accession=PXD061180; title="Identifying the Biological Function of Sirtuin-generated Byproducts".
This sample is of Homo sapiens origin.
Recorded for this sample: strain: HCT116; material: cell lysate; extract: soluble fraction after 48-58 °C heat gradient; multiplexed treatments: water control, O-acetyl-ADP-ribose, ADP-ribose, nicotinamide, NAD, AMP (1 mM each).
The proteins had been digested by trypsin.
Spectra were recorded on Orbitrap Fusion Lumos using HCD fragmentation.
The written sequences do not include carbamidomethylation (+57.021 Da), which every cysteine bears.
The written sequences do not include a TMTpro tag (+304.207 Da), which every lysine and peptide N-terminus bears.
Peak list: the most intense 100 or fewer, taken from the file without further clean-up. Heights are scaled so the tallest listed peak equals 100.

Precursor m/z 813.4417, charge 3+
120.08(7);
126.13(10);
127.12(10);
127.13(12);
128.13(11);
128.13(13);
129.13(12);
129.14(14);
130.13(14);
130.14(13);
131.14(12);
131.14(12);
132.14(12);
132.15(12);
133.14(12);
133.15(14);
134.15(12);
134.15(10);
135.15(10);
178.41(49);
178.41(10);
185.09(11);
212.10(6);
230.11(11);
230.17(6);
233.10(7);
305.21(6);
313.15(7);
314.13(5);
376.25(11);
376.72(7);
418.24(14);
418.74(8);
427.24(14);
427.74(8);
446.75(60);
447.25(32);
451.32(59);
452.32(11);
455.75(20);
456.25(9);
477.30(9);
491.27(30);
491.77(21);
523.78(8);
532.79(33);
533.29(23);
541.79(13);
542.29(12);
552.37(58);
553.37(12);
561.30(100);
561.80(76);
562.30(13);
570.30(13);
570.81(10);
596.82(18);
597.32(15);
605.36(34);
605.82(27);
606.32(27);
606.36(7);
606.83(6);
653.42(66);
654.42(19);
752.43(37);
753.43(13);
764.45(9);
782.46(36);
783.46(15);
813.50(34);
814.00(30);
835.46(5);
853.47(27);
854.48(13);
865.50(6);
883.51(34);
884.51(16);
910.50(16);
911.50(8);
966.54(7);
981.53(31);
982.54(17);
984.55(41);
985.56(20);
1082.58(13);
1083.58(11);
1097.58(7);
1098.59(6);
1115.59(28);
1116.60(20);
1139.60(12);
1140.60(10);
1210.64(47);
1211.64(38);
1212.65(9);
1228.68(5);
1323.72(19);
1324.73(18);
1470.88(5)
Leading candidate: ATQFTGATGAIMTTETTK
Assignment confidence: 99%
PTMs: only the fixed ones
Intensity explained: 59%
Cleavages seen: 17 of 17
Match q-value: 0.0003
Source protein: Desmoglein-2 (DSG2, Q14126)
Protein positions: 729-746
Precursor neutral mass: 2437.303 Da
Order not shown by the fragments: none
Fragment assignments:
  451.32 y1
  552.37 y2
  653.42 y3
  782.46 y4
  883.51 y5
  984.55 y6
  1115.59 y7
  1228.68 y8
  376.25 b1
  477.30 b2
  605.36 b3
  752.43 b4
  853.47 b5
  910.50 b6
  981.53 b7
  1082.58 b8
  1139.60 b9
  1210.64 b10
  1323.72 b11
  764.45 y4-18
  865.50 y5-18
  966.54 y6-18
  1097.58 y7-18
  835.46 b5-18
  212.10 internal TQ-18
  230.11 internal TQ
  233.10 internal MT
  120.08 imm. F
  305.21 tag ion
  126.13 reporter ion
  127.12 reporter ion
  127.13 reporter ion
  128.13 reporter ion
  128.13 reporter ion
  129.13 reporter ion
  129.14 reporter ion
  130.13 reporter ion
  130.14 reporter ion
  131.14 reporter ion
  131.14 reporter ion
  132.14 reporter ion
  132.15 reporter ion
  133.14 reporter ion
  133.15 reporter ion
  134.15 reporter ion
  134.15 reporter ion
  135.15 reporter ion
  452.32 y1 isotope
  553.37 y2 isotope
  606.36 b3 isotope
  654.42 y3 isotope
  753.43 b4 isotope
  783.46 y4 isotope
  854.48 b5 isotope
  884.51 y5 isotope
  911.50 b6 isotope
  982.54 b7 isotope
  985.56 y6 isotope
  1083.58 b8 isotope
  1098.59 y7-18 isotope
  1116.60 y7 isotope
  1140.60 b9 isotope
  1211.64 b10 isotope
  1212.65 b10 2nd isotope
  1324.73 b11 isotope